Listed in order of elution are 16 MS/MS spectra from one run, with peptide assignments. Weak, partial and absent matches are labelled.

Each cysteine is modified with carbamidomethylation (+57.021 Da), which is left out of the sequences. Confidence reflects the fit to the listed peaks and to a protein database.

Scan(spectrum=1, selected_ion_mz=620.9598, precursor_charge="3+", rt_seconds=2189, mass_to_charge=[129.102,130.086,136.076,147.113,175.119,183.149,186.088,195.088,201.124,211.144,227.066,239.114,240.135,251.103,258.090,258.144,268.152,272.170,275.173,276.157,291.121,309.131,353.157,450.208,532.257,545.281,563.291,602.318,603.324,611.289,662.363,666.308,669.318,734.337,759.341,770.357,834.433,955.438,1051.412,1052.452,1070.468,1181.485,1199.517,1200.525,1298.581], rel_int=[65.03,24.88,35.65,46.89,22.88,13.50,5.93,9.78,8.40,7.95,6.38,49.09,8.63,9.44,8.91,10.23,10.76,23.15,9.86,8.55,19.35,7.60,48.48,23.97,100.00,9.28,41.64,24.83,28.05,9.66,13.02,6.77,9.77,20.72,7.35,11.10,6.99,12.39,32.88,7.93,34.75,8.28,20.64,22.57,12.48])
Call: HTNPIVEN(deam)GQTHPCQK (prob. 99%)
Precursor mass error: -0.5 ppm
Bond coverage: 12 of 15
Precursor neutral mass: 1859.858 Da
Order taken from the database: H1-T2, G9-Q10, P13-C14
Assigned peaks:
y1: 147.113
y2: 275.173
y4: 532.257
y5: 669.318
y6: 770.357
y8: 955.438
y9: 1070.468
y10: 1199.517
y11: 1298.581
b2: 239.114
b3: 353.157
b4: 450.208
b5: 563.291
b6: 662.363
y1-H2O: 129.102
y1-NH3: 130.086
y2-NH3: 258.144
y9-H2O: 1052.452
y10-H2O: 1181.485
b5-H2O: 545.281
internal-PI-CO: 183.149
internal-GQ: 186.088
internal-PI: 211.144
internal-PC: 258.090
y10 iso1: 1200.525

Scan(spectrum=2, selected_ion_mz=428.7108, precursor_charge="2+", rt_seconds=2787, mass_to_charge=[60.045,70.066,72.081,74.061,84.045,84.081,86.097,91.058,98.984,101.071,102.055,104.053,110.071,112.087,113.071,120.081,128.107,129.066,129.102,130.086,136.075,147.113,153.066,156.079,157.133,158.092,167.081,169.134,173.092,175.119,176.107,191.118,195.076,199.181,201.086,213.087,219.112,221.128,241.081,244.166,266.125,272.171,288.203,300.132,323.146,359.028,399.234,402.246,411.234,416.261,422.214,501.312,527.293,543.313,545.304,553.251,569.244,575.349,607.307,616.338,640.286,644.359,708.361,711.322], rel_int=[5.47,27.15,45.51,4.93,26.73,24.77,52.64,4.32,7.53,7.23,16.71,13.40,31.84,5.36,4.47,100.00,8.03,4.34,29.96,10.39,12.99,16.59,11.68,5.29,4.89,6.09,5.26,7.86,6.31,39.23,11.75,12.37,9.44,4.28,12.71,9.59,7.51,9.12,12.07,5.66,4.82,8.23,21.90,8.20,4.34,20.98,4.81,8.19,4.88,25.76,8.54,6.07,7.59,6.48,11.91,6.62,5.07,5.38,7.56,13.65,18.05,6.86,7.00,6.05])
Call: EE(-h2o)AEQIR (prob. 45%); E(-h2o)EAEQIR (prob. 45%)
Same sequence; the site is what is uncertain.
Precursor neutral mass: 855.407 Da
Assigned peaks (first sequence):
y1: 175.119
y2: 288.203
y3: 416.261
y4: 545.304
y5: 616.338
b2: 241.081
y1-NH3: 158.092
y3-NH3: 399.234
y4-H2O: 527.293
a1: 102.055
a2: 213.087
immonium E-H2O: 84.045
immonium L/I: 86.097
immonium Q: 101.071
immonium R-NH3: 112.087

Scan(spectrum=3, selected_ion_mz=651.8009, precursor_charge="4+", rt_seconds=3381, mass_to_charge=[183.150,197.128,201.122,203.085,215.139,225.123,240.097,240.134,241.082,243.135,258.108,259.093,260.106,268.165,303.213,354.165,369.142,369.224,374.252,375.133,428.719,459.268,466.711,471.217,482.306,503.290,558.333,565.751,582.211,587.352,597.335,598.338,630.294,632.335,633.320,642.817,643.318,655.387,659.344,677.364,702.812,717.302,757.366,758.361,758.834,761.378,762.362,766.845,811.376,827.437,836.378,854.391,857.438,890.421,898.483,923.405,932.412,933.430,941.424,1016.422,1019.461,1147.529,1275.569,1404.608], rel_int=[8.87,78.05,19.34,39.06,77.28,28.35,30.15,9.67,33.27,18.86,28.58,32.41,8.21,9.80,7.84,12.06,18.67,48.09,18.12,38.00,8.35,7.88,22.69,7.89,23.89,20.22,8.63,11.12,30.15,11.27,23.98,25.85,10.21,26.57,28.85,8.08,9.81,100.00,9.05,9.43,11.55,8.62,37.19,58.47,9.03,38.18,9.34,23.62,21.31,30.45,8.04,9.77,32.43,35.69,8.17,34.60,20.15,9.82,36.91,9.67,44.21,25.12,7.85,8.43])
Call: Q(deam)LEEEKNSLQEQQEEEEEARK (prob. 90%); QLEEEKN(deam)SLQEQQEEEEEARK (prob. 5%)
Same sequence; the site is what is uncertain.
Precursor mass error: -3.4 ppm
Bond coverage: 13 of 20
Precursor neutral mass: 2603.174 Da
Order taken from the database: Q1-L2, E3-K6, N7-L9, R20-K21
Assigned peaks (first sequence):
y2: 303.213
y3: 374.252
y4: 503.290
y5: 632.335
y6: 761.378
y7: 890.421
y8: 1019.461
y9: 1147.529
y10: 1275.569
y11: 1404.608
y11++: 702.812
y12++: 766.845
b2: 243.135
b6: 758.361
y9-NH3++: 565.751
b2-H2O: 225.123
b3-H2O: 354.165
b7-H2O: 854.391
b8-H2O: 941.424
b8-H2O++: 471.217
a2: 215.139

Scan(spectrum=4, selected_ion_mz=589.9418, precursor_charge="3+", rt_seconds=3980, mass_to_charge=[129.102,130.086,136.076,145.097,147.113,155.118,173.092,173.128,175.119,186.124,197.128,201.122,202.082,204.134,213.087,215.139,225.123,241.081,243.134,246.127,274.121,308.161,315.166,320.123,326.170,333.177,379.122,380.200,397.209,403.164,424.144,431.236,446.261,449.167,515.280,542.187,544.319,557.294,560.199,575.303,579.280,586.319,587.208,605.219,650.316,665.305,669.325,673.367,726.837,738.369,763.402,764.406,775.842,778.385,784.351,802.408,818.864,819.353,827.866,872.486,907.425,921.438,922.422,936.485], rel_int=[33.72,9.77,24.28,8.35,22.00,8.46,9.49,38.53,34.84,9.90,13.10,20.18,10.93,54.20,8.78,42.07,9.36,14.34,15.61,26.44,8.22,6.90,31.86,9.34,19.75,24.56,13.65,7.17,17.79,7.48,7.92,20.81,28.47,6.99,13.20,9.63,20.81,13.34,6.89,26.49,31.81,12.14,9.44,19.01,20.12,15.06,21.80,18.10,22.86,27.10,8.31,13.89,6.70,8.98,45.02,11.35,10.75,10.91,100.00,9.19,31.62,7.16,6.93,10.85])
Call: LSDDNTIGQEEIQQR plus a sodium ion in place of a proton (+21.982 Da), site not determined (prob. 90%)
Precursor neutral mass: 1766.804 Da
Assigned peaks:
y1: 175.119
y3: 431.236
y4: 544.319
y5: 673.367
y6: 802.408
y12++: 726.837
y13++: 784.351
y14++: 827.866
b2: 201.122
y13-NH3++: 775.842
y14-H2O++: 818.864
y14-NH3++: 819.353
a2: 173.128

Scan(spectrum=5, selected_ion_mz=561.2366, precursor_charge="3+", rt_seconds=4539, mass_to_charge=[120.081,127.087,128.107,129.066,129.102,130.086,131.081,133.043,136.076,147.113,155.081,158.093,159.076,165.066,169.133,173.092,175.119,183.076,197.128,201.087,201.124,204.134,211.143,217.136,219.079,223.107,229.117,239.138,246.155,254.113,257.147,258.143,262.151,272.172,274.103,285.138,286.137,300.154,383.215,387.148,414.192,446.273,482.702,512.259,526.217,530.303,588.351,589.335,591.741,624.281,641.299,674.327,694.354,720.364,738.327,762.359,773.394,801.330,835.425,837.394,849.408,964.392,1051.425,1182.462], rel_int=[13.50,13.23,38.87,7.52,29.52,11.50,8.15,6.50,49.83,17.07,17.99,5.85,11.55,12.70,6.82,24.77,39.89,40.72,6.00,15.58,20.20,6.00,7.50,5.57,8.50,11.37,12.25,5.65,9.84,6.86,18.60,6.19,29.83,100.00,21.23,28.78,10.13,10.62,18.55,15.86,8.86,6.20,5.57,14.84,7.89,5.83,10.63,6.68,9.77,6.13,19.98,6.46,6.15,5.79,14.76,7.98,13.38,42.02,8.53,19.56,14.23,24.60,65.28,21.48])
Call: (ac)-ASADLMSYCEEHAR (prob. 85%)
Precursor mass error: +0.5 ppm
Bond coverage: 11 of 13
Precursor neutral mass: 1680.688 Da
Order taken from the database: A1-S2, A3-D4
Assigned peaks:
y1: 175.119
y2: 246.155
y3: 383.215
y4: 512.259
y5: 641.299
y6: 801.330
y7: 964.392
y7++: 482.702
y8: 1051.425
y8++: 526.217
y9: 1182.462
y9++: 591.741
b2: 201.087
b4: 387.148
y1-NH3: 158.093
b2-H2O: 183.076
b3-H2O: 254.113
a2: 173.092
internal-SA-CO: 131.081
internal-SA: 159.076
internal-DL-CO: 201.124
internal-MS: 219.079
internal-DL: 229.117
internal-SAD: 274.103
internal-ADL: 300.154
immonium C(cam): 133.043
immonium Y: 136.076

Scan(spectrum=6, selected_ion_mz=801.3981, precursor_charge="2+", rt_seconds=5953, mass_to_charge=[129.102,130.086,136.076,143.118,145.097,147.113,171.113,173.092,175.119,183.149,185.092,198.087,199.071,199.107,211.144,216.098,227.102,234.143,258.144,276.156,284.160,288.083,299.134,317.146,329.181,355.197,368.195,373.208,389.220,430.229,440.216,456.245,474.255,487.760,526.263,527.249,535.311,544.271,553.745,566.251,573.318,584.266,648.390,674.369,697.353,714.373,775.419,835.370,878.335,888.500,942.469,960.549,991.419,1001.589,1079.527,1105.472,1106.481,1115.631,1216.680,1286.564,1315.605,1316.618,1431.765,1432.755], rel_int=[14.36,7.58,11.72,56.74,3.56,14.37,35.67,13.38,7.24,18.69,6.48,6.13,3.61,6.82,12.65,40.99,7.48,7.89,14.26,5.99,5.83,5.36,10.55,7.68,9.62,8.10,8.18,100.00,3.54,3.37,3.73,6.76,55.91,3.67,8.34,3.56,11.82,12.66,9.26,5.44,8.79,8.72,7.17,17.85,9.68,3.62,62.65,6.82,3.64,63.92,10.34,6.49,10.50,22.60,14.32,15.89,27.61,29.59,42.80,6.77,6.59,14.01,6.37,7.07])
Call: TAIPLPSSPEADMSGK as its M+1 isotope (prob. 30%)
Precursor neutral mass: 1600.782 Da (M+1 peak)
Assigned peaks:
y1: 147.113
y11: 1105.472
y13: 1315.605
b2: 173.092
y1-H2O: 129.102
y1-NH3: 130.086
y10-NH3: 991.419
a2: 145.097
y11 iso1: 1106.481
y13 iso1: 1316.618

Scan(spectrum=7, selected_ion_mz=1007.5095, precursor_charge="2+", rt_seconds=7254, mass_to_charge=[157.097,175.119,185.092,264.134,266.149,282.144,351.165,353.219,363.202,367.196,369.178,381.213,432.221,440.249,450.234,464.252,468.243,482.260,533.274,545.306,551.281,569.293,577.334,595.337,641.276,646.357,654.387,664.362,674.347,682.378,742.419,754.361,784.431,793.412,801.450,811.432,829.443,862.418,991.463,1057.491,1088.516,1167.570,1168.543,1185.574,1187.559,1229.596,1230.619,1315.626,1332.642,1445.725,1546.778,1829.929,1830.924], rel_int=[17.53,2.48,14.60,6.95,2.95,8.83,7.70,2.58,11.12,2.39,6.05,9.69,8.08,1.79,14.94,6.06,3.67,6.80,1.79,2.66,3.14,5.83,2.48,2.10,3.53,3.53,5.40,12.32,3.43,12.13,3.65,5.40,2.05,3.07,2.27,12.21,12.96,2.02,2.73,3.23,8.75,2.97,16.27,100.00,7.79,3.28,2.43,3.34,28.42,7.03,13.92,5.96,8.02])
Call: IAPESAIKFMAYEQ(deam)MKR (prob. 65%)
Precursor neutral mass: 2013.004 Da
Assigned peaks:
y1: 175.119
y10: 1332.642
y11: 1445.725
b6: 569.293
b7: 682.378
y10-NH3: 1315.626
b6-H2O: 551.281
b7-H2O: 664.362

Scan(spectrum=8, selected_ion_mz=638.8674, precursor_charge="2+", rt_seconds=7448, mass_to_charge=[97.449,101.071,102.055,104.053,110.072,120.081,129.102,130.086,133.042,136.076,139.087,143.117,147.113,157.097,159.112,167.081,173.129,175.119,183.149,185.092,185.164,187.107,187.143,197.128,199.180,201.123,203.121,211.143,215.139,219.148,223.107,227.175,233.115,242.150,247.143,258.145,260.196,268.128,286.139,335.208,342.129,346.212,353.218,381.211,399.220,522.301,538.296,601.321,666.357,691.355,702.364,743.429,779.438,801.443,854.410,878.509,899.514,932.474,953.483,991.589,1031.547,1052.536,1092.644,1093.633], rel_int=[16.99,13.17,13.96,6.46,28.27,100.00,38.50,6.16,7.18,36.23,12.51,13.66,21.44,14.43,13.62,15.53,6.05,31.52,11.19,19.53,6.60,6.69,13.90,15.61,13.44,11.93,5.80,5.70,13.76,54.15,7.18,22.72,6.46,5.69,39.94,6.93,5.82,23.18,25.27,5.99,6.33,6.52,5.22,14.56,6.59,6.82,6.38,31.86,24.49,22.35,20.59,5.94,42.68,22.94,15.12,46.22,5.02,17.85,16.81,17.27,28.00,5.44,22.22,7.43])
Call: (ac)-AATIVIQSYLR (prob. 75%)
Precursor neutral mass: 1275.720 Da
Assigned peaks:
y1: 175.119
y4: 538.296
y5: 666.357
y6: 779.438
y7: 878.509
y8: 991.589
y9: 1092.644
b2: 185.092
b3: 286.139
b4: 399.220
b2-H2O: 167.081
b3-H2O: 268.128
b4-H2O: 381.211
a2: 157.097
a3: 258.145
immonium Q: 101.071
immonium Y: 136.076

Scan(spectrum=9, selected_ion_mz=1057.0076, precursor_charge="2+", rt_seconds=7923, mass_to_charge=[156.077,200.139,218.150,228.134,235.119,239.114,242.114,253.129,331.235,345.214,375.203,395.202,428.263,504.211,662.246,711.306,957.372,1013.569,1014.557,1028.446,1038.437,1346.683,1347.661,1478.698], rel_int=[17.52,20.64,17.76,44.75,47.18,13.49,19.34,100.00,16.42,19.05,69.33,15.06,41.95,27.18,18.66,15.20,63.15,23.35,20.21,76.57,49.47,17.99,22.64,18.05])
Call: NLFMQMGM(ox)EPSENAAIIAK as its M+2 isotope (prob. 65%); NLFMQM(ox)GMEPSENAAIIAK as its M+2 isotope (prob. 15%); NLFMQMGM(ox)EPSEN(deam)AAIIAK as its M+1 isotope (prob. 5%)
Precursor neutral mass: 2112.001 Da (M+2 peak)
Assigned peaks (first sequence):
y2: 218.150
y3: 331.235
y10: 1013.569
b2: 228.134
b3: 375.203
a2: 200.139

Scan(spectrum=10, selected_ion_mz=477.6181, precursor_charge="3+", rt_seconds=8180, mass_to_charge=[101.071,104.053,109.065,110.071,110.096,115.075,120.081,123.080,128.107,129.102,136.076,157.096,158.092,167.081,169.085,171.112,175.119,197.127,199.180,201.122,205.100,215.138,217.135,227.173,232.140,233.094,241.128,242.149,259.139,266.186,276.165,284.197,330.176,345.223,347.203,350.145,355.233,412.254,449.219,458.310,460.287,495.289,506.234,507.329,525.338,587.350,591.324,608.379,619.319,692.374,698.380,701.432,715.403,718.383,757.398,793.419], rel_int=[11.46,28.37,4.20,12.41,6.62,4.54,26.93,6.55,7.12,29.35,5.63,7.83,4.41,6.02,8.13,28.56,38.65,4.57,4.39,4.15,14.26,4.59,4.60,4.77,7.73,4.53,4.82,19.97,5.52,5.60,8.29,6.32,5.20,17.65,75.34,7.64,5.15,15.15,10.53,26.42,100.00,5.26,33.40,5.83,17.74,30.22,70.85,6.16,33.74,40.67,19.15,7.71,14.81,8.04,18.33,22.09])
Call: (ac)-LKGAILTTMLATR (prob. 85%)
Precursor mass error: -0.1 ppm
Bond coverage: 11 of 12
Precursor neutral mass: 1429.832 Da
Order taken from the database: L1-K2
Assigned peaks:
y1: 175.119
y2: 276.165
y3: 347.203
y4: 460.287
y5: 591.324
y6: 692.374
y7: 793.419
b2: 284.197
b3++: 171.112
b4: 412.254
b5: 525.338
y1-NH3: 158.092
y2-NH3: 259.139
y3-NH3: 330.176
b2-H2O: 266.186
b5-H2O: 507.329
a1: 128.107
internal-LT-H2O: 197.127
internal-IL-CO: 199.180
internal-TM-CO: 205.100
internal-LT: 215.138
internal-IL: 227.173
internal-TM: 233.094
internal-GAI: 242.149
internal-GAIL: 355.233
immonium M: 104.053

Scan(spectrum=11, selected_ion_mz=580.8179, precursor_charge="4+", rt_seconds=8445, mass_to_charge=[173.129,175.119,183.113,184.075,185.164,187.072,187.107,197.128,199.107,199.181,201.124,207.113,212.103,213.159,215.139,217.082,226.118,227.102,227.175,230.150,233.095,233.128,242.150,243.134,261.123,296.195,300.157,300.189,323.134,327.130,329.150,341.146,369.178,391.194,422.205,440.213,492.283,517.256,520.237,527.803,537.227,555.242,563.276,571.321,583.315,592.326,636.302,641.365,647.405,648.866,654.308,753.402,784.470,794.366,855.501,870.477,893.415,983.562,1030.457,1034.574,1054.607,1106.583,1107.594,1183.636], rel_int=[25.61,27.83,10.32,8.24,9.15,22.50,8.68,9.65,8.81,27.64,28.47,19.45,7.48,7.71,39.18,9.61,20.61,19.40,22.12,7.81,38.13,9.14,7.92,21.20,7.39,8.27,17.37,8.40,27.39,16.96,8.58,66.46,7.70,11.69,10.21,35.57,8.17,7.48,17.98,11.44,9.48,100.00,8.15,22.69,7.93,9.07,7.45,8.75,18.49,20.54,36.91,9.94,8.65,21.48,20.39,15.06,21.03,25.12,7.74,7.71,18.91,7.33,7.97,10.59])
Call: (+26)-EGQVDVASVLLEAGAAHSLATKK (prob. 90%)
Precursor mass error: -0.4 ppm
Bond coverage: 11 of 22
Precursor neutral mass: 2319.242 Da
Order taken from the database: E1-Q3, A7-L10, G14-A15, S18-K23
Assigned peaks:
y6: 647.405
y7: 784.470
y8: 855.501
y10: 983.562
y10++: 492.283
y11: 1054.607
y11++: 527.803
y12: 1183.636
y12++: 592.326
y13++: 648.866
b3: 341.146
b4: 440.213
b5: 555.242
b6: 654.308
y12-H2O++: 583.315
b3-H2O: 323.134
b4-H2O: 422.205
b5-H2O: 537.227
b6-H2O: 636.302
b8-H2O: 794.366
internal-SL-CO: 173.129
internal-SL-H2O: 183.113
internal-VL-CO: 185.164
internal-SV: 187.107
internal-LL-CO: 199.181
internal-SL: 201.124
internal-VL: 213.159
internal-LE-CO: 215.139
internal-LL: 227.175
internal-TK: 230.150
internal-LE: 243.134
internal-SVL: 300.189

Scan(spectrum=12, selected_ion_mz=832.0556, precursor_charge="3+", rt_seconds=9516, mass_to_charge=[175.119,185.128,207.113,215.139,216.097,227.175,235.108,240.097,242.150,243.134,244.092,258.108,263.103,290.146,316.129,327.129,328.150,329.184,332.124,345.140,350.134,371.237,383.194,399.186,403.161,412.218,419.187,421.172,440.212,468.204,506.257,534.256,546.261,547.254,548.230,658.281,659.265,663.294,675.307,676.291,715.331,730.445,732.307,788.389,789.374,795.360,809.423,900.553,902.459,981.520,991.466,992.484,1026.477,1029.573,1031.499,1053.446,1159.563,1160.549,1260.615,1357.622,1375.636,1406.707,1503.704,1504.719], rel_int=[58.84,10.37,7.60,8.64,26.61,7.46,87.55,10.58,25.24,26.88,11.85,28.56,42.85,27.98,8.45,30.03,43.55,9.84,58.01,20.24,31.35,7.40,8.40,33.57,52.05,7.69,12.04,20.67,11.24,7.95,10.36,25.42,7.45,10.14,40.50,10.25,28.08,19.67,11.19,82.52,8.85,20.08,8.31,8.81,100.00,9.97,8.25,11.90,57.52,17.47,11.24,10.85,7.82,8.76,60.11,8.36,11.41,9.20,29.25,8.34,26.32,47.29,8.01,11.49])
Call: DFSALESQLQDTQELLQEEN(deam)R (prob. 99%)
Precursor mass error: -2.3 ppm
Bond coverage: 17 of 20
Precursor neutral mass: 2493.145 Da
Order taken from the database: D1-F2, S7-L9
Assigned peaks:
y1: 175.119
y2: 290.146
y3: 419.187
y4: 548.230
y5: 676.291
y6: 789.374
y7: 902.459
y8: 1031.499
y9: 1159.563
y10: 1260.615
y11: 1375.636
y12: 1503.704
b2: 263.103
b3: 350.134
b4: 421.172
b5: 534.256
b6: 663.294
b9: 991.466
y5-H2O: 658.281
y5-NH3: 659.265
y11-H2O: 1357.622
b3-H2O: 332.124
b4-H2O: 403.161
a2: 235.108
a5: 506.257
internal-AL: 185.128
internal-LE-CO: 215.139
internal-SQ: 216.097
internal-LL: 227.175
internal-QE-H2O: 240.097
internal-QL: 242.150
internal-LE: 243.134
internal-QD: 244.092
internal-QE: 258.108
internal-ESQ-H2O: 327.129
internal-SQL: 329.184
internal-ESQ: 345.140
y12 iso1: 1504.719

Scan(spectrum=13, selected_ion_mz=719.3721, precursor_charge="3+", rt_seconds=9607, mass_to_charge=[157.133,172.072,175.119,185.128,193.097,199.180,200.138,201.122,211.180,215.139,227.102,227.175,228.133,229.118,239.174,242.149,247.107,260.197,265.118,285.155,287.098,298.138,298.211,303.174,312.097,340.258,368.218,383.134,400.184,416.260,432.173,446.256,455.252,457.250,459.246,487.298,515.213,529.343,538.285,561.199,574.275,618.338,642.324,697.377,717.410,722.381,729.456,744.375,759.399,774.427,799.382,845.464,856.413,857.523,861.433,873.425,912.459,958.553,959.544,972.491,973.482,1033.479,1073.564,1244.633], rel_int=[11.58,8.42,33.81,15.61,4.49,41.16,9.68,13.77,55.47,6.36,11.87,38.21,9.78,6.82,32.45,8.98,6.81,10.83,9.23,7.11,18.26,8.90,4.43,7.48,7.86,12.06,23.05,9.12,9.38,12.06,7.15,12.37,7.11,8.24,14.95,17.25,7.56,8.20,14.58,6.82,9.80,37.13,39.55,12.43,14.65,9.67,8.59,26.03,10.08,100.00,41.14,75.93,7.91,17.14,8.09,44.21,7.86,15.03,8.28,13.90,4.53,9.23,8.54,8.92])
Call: (+26)-VIESTQDLGNDLAGVMALQR (prob. 85%)
Precursor mass error: +0.1 ppm
Bond coverage: 15 of 19
Precursor neutral mass: 2155.094 Da
Order taken from the database: V1-I2, T5-D7, G9-N10
Assigned peaks:
y1: 175.119
y2: 303.174
y3: 416.260
y4: 487.298
y5: 618.338
y6: 717.410
y7: 774.427
y8: 845.464
y9: 958.553
y10: 1073.564
y12: 1244.633
b2: 239.174
b3: 368.218
b4: 455.252
b7: 799.382
b8: 912.459
b5-H2O: 538.285
a2: 211.180
internal-LA-CO: 157.133
internal-GN: 172.072
internal-LA: 185.128
internal-DL-CO: 201.122
internal-AGV: 228.133
internal-DL: 229.118
internal-LQ: 242.149
internal-LGN: 285.155
internal-GND: 287.098
internal-DLGN: 400.184
internal-STQD: 432.173

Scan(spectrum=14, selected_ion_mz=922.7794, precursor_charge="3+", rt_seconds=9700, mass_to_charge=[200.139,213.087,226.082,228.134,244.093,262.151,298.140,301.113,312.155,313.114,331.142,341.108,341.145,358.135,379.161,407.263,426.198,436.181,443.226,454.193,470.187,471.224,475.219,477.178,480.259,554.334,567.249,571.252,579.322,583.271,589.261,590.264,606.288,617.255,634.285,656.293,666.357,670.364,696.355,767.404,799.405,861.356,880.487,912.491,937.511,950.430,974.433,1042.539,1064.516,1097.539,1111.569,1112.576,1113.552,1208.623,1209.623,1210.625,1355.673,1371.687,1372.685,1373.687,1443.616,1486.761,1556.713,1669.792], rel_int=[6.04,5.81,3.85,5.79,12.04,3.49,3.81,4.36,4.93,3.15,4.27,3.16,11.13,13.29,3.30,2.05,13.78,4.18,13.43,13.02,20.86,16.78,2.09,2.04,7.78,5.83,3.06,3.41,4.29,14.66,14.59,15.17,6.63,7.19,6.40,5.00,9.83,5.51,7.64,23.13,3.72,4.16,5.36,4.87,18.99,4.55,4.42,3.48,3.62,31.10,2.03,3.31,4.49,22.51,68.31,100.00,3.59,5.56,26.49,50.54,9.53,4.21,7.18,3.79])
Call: (+26)-ADQELLMYSHDNIICGITSVAFSR (prob. 90%)
Precursor mass error: +0.4 ppm
Bond coverage: 15 of 23
Precursor neutral mass: 2765.316 Da
Order taken from the database: A1-D2, M7-N12, A21-F22, S23-R24
Assigned peaks:
y2: 262.151
y4: 480.259
y5: 579.322
y6: 666.357
y7: 767.404
y8: 880.487
y9: 937.511
y10: 1097.539
y11: 1210.625
b2: 213.087
b3: 341.145
b4: 470.187
b5: 583.271
b6: 696.355
b12: 1443.616
b13: 1556.713
b14: 1669.792
b11-H2O++: 656.293
internal-NI-CO: 200.139
internal-NI: 228.134
internal-DQ: 244.093
internal-ICG: 331.142

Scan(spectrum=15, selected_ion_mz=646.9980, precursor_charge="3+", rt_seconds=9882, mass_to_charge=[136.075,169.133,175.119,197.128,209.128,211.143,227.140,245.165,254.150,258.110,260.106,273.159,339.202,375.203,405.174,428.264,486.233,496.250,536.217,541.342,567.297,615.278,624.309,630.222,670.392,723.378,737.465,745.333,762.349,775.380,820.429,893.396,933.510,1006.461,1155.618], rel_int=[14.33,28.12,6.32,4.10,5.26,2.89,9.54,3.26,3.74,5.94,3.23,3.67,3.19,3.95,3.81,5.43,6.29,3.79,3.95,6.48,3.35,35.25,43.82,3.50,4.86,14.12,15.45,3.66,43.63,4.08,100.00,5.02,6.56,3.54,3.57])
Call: (+26)-LAM(ox)QEFMILPVGASSFR (prob. 90%)
Precursor mass error: -1.1 ppm
Bond coverage: 12 of 16
Precursor neutral mass: 1937.972 Da
Order taken from the database: L1-A2, M3-Q4, S14-F16
Assigned peaks:
y1: 175.119
y4: 496.250
y5: 567.297
y6: 624.309
y7: 723.378
y8: 820.429
y9: 933.510
b2: 211.143
b4: 486.233
b5: 615.278
b6: 762.349
b7: 893.396
b8: 1006.461
b6-NH3: 745.333
internal-PV-CO: 169.133
internal-PV: 197.128
internal-PVG: 254.150
internal-QE: 258.110
internal-QEF: 405.174
internal-QEFM: 536.217

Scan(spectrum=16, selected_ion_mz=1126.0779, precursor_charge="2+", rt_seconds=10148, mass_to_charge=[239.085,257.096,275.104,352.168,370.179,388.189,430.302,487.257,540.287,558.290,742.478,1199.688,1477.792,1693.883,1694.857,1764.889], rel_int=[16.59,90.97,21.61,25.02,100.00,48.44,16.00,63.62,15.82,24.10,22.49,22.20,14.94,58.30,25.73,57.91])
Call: (ac)-MTLVASEDYGDTLAAIQGLLK (prob. 40%)
Precursor neutral mass: 2250.141 Da
Assigned peaks:
y4: 430.302
y7: 742.478
y12: 1199.688
y14: 1477.792
y16: 1693.883
y17: 1764.889
b2: 275.104
b3: 388.189
b4: 487.257
b5: 558.290
b2-H2O: 257.096
b3-H2O: 370.179
b5-H2O: 540.287

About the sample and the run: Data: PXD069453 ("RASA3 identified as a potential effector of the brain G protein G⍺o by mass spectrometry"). The sample was obtained from Mus musculus. The study asks whether activated Gαo directly binds effector proteins in the brain. Gαo complexes were immunopurified from mouse brain lysates pretreated with GDP or GTPγS, with control IgG immunoprecipitations as negative controls, in triplicate, and analysed by LC-MS/MS to find proteins enriched with active Gαo. The sample: material: whole brain lysate immunoprecipitate; treatment: anti-Gαo IP, GDP; dose: 100 µM nucleotide; extract: gel plug in-gel tryptic digest. The protein sample was treated with trypsin for digestion. Mass spectrometer: Q Exactive Plus.